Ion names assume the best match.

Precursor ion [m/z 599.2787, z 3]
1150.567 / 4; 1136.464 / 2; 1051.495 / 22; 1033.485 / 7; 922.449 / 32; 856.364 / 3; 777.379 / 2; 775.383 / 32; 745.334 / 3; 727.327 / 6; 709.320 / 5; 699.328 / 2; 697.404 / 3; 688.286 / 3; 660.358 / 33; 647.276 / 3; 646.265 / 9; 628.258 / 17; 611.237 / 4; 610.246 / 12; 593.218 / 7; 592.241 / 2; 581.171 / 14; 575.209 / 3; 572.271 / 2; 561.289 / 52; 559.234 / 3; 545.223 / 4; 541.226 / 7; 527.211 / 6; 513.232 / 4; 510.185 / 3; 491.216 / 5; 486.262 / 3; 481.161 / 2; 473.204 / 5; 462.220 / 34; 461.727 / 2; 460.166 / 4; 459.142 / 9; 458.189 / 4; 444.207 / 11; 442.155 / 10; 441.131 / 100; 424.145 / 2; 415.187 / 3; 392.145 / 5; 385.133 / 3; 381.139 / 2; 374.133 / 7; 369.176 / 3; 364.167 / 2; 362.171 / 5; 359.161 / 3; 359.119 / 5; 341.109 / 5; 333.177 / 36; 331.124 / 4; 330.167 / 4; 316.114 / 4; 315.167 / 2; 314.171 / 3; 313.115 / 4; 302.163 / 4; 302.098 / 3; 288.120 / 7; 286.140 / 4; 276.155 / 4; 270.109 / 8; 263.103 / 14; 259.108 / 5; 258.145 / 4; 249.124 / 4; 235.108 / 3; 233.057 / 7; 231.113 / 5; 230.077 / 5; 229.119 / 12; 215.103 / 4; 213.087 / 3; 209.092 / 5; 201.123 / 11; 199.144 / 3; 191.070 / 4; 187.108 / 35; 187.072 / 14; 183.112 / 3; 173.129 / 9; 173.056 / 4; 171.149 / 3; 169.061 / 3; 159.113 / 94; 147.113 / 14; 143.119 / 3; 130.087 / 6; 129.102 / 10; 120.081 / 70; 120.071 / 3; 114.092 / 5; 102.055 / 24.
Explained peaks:
147.113,y(1) +K
276.155,y(2) +E
333.177,y(3) +G
462.220,y(4) +E
561.289,y(5) +V
660.358,y(6) +V
775.383,y(7) +D
922.449,y(8) +F
461.727,y(8)++
1051.495,y(9) +E
1150.567,y(10) +V
187.108,b(2) +SV
359.161,b(4) +GD
545.223,b(6) +GE
646.265,b(7) +T
745.334,b(8) +V
1136.464,b(11) +EFD
129.102,y(1)-H2O
130.087,y(1)-NH3
258.145,y(2)-H2O
315.167,y(3)-H2O
444.207,y(4)-H2O
1033.485,y(9)-H2O
527.211,b(6)-H2O
628.258,b(7)-H2O
727.327,b(8)-H2O
856.364,b(9)-H2O
159.113,a(2)
169.061,GE-H2O internal
171.149,VV-CO internal
173.056,GD internal
173.129,TV-CO internal
183.112,TV-H2O internal
187.072,GE internal
199.144,VV internal
201.123,TV internal
215.103,DV internal
229.119,VE internal
230.077,GDG internal
235.108,FD-CO internal
263.103,FD internal
270.109,GET-H2O internal
286.140,VEG internal
288.120,GET internal
302.098,DGE internal
314.171,DVV internal
316.114,EGE internal
330.167,ETV internal
359.119,GDGE internal
362.171,FDV internal
374.133,EFD-H2O internal
392.145,EFD internal
491.216,VEFD internal
102.055,imm. E
120.081,imm. F
Match: SVGDGETVEFDVVEGEK (confidence 99%)
Mass error: -0.9 ppm | Cleavages seen: 13 of 16 | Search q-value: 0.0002 | Neutral mass: 1794.814 Da | Stretches of unproven order: S1-V2, G3-D4, G5-E6

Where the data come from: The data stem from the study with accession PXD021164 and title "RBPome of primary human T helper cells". Sample: Homo sapiens. The study maps RNA-binding proteins (the RBPome) of primary T helper cells by UV crosslinking followed by oligo-dT RNA interactome capture and orthogonal organic phase separation. This human RNA interactome capture subset compares UV-crosslinked with non-crosslinked CD4+ T cell blasts cultured under TH0 conditions from separate donors, plus one induced regulatory T cell sample. Sample conditions: material: induced regulatory CD4+ T cells; treatment: UV crosslinking; extract: oligo-dT RNA interactome capture eluate, RNase treated. The protease here was trypsin. Acquired on Q Exactive HF with HCD.